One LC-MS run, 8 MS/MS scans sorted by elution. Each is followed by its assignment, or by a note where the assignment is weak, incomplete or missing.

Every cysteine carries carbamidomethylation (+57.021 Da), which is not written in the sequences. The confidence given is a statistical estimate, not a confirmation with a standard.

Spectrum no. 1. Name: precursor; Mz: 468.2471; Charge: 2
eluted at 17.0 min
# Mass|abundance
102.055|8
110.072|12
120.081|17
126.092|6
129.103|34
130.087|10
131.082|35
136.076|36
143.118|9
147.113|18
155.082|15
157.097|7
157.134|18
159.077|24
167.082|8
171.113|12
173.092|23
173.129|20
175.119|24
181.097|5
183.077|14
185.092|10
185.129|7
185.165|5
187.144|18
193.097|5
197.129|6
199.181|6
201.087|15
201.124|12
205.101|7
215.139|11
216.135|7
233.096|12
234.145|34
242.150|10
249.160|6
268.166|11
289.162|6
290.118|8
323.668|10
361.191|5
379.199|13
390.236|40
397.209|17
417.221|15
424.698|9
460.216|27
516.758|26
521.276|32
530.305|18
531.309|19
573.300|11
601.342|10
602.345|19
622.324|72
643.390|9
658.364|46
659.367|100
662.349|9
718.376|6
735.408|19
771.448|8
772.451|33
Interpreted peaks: 147.113 (y1), 234.145 (y2), 390.236 (y4), 521.276 (y5), 622.324 (y6), 735.408 (y7), 201.087 (b2), 129.103 (y1-H2O), 130.087 (y1-NH3), 216.135 (y2-H2O), 718.376 (y7-NH3), 183.077 (b2-H2O), 397.209 (b4-H2O), 102.055 (a1), 173.092 (a2), 290.118 (internal-TMG)
Proposed peptide: EAITMGVSK, 99%
Intensity explained: 32%

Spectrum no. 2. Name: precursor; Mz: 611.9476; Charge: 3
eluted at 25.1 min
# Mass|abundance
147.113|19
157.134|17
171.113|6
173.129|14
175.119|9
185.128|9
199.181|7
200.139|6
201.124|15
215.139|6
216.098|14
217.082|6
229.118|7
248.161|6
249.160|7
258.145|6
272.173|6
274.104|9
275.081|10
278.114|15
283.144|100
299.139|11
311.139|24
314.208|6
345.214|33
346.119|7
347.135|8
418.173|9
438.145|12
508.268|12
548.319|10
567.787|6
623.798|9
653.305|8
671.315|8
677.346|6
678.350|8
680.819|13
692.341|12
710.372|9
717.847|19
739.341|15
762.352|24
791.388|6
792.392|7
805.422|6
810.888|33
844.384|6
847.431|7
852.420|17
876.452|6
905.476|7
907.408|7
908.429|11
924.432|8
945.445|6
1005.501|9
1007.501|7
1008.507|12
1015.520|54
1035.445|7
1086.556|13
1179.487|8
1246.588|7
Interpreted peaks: 147.113 (y1), 248.161 (y2), 345.214 (y3), 710.372 (y6), 847.431 (y7), 1015.520 (y9), 1086.556 (y10), 1246.588 (y11), 623.798 (y11²⁺), 680.819 (y12²⁺), 762.352 (y13²⁺), 311.139 (b2), 283.144 (a2), 275.081 (internal-NC), 278.114 (internal-YN), 346.119 (internal-NCA), 438.145 (internal-YNC), 671.315 (internal-PAHTTY)
Proposed peptide: FYYNCAPAHTTYPTK, 99%
Intensity explained: 46%

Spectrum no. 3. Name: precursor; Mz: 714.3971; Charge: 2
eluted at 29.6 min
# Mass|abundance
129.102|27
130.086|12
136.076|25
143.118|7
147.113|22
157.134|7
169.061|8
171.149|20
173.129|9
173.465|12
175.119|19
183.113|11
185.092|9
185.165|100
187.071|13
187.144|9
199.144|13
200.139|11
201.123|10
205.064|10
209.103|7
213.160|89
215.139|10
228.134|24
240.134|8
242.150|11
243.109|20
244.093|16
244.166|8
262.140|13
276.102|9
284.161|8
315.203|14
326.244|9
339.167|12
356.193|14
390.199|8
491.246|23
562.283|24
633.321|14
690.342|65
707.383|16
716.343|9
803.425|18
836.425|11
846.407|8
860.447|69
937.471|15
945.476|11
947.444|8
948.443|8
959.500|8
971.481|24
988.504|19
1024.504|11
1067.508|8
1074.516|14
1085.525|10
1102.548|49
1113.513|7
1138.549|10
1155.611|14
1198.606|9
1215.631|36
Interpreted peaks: 147.113 (y1), 262.140 (y2), 390.199 (y3), 491.246 (y4), 562.283 (y5), 633.321 (y6), 690.342 (y7), 803.425 (y8), 860.447 (y9), 988.504 (y10), 1102.548 (y11), 1215.631 (y12), 213.160 (b2), 326.244 (b3), 129.102 (y1-H2O), 130.086 (y1-NH3), 971.481 (y10-NH3), 1085.525 (y11-NH3), 1198.606 (y12-NH3), 185.165 (a2), 200.139 (internal-IN-CO), 228.134 (internal-IN), 242.150 (internal-LGA), 243.109 (internal-NQ), 244.093 (internal-QD), 356.193 (internal-INQ)
Proposed peptide: IVINQGLGAATQDK, 99%
Intensity explained: 64%

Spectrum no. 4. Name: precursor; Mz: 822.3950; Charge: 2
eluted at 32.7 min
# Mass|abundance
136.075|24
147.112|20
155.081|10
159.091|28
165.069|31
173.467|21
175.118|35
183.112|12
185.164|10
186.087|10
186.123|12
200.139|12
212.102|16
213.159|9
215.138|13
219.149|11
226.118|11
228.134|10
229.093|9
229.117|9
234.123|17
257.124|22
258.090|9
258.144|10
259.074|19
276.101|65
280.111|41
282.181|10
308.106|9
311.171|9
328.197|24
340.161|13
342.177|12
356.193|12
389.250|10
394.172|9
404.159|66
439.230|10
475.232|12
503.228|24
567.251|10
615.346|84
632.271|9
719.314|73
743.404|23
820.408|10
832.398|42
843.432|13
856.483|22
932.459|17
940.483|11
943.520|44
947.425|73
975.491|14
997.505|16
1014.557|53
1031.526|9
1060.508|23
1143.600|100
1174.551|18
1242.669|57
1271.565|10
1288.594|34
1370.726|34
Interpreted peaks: 175.118 (y1), 719.314 (y6), 832.398 (y7), 947.425 (y8), 1060.508 (y9), 1174.551 (y10), 1288.594 (y11), 257.124 (b4), 356.193 (b5), 1271.565 (y11-NH3), 567.251 (b7-NH3), 328.197 (a5), 186.087 (internal-GAG), 228.134 (internal-AGV), 282.181 (internal-LPA), 342.177 (internal-NNI)
Proposed peptide: AGAGVNNIDLPACSER, 99%
Intensity explained: 28%

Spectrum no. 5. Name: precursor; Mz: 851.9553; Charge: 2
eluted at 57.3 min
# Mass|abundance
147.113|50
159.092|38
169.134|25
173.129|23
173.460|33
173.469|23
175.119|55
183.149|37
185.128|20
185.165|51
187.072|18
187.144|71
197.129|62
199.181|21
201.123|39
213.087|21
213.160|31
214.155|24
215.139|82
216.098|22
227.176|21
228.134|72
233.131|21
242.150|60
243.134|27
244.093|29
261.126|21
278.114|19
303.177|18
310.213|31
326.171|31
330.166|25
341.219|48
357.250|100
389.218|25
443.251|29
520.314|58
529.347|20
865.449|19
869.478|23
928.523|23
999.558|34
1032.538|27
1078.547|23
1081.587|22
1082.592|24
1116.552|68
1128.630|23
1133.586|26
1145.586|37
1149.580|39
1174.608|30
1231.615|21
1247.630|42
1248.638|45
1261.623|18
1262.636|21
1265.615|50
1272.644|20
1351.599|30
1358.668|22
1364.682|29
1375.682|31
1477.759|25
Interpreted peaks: 147.113 (y1), 357.250 (y3), 520.314 (y4), 869.478 (y7), 1032.538 (y8), 1133.586 (y9), 1247.630 (y10), 1375.682 (y11), 215.139 (b2), 1116.552 (y9-NH3), 1358.668 (y11-NH3), 197.129 (b2-H2O), 310.213 (b3-H2O), 187.144 (a2), 1248.638 (y10 isotope)
Proposed peptide: LTIQNTYSYVYPIK, 99%
Intensity explained: 34%

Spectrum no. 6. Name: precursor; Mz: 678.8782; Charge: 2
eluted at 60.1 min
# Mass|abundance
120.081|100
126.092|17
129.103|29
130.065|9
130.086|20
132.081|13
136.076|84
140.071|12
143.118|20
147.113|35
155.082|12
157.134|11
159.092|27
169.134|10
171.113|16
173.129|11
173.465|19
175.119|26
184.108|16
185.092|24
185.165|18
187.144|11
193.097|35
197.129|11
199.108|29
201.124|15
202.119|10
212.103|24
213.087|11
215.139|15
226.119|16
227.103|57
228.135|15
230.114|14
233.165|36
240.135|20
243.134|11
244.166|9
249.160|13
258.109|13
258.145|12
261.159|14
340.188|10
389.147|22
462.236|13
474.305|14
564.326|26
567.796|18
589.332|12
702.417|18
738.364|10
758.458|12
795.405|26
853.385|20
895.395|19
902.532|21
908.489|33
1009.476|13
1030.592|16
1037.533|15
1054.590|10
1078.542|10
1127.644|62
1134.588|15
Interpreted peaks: 175.119 (y1), 474.305 (y4), 589.332 (y5), 702.417 (y6), 902.532 (y8), 1030.592 (y10), 1127.644 (y11), 564.326 (y11²⁺), 230.114 (b2), 212.103 (b2-H2O), 213.087 (b2-NH3), 202.119 (a2)
Proposed peptide: QTPGASILDIVSR, 98%
Intensity explained: 19%

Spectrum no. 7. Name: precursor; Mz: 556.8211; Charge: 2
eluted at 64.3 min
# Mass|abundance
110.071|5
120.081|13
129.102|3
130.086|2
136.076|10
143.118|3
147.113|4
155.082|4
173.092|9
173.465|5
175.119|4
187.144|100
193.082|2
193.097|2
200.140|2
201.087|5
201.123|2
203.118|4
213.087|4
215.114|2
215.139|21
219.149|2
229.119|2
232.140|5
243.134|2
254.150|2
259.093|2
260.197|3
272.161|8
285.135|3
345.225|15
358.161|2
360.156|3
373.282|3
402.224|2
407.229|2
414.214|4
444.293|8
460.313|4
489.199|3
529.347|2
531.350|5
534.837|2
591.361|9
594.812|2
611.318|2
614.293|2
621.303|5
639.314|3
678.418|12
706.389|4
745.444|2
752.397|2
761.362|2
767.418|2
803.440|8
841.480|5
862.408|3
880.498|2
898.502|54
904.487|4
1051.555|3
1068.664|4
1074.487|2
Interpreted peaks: 147.113 (y1), 260.197 (y2), 373.282 (y3), 460.313 (y4), 531.350 (y5), 678.418 (y6), 841.480 (y7), 898.502 (y8), 215.139 (b2), 272.161 (b3), 129.102 (y1-H2O), 130.086 (y1-NH3), 880.498 (y8-H2O), 254.150 (b3-H2O), 187.144 (a2), 201.123 (internal-SL), 120.081 (Imm-F), 136.076 (Imm-Y)
Proposed peptide: TLGYFASLIK, 99%
Intensity explained: 60%

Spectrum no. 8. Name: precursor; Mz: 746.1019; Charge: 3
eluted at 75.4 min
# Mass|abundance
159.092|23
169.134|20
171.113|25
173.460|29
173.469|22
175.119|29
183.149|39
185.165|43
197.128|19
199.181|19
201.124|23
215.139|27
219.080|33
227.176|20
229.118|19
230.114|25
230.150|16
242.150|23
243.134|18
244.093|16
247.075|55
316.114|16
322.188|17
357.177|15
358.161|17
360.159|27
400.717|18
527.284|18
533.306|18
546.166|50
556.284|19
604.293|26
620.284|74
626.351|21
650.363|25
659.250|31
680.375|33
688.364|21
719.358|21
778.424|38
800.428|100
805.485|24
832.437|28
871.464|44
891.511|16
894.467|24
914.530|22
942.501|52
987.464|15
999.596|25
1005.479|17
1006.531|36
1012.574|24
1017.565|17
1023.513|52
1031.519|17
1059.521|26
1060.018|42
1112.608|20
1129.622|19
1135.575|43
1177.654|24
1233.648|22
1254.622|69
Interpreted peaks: 175.119 (y1), 999.596 (y9), 805.485 (y15²⁺), 1012.574 (y19²⁺), 680.375 (b7-H2O), 185.165 (a2)
Proposed peptide: VLDEAVAELALITGQKPVITR, 60%

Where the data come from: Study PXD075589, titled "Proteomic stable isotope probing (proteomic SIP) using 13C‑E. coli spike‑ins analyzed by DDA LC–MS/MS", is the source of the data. Benchmarking of proteomic stable isotope probing: peptides from E. coli grown with defined 13C enrichment (2%, 5%, 50%) were spiked into mouse fecal microbiome peptides at 10:1 or 100:1 ratios, in triplicate. The aim was to assess detection and atom% quantification of labeled peptides in a complex community background. Protein digestion was performed with trypsin. Instrument and fragmentation method: Orbitrap Fusion, HCD.